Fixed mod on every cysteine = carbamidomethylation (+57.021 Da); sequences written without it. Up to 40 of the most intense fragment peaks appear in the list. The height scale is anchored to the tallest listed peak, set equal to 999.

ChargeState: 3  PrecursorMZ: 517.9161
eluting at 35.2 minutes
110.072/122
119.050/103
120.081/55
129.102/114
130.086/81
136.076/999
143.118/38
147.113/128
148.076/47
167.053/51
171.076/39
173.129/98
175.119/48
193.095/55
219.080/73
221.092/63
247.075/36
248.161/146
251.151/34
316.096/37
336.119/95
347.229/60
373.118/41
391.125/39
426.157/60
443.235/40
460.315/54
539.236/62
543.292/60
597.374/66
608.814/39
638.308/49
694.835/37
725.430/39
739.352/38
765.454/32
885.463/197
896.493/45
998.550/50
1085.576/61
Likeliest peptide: YGDMSICQHLVTK
Reliability: 0.99
Mass error: +2.8 ppm
Intensity explained: 78%
Residues whose order the peaks leave open: none
Fragment annotation: 147.11 is y(1), 248.16 is y(2), 347.23 is y(3), 460.32 is y(4), 597.37 is y(5), 725.43 is y(6), 885.46 is y(7), 443.24 is y(7) 2+, 998.55 is y(8), 1085.58 is y(9), 543.29 is y(9) 2+, 608.81 is y(10) 2+, 694.84 is y(12) 2+, 221.09 is b(2), 336.12 is b(3), 129.10 is y(1)-H2O, 130.09 is y(1)-NH3, 193.10 is a(2), 219.08 is MS internal, 247.08 is DM internal, 251.15 is HL internal, 426.16 is CQH internal, 539.24 is ICQH internal, 110.07 is immonium H, 136.08 is immonium Y

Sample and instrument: Proteins were cut into peptides with trypsin. How were the ions fragmented? By HCD.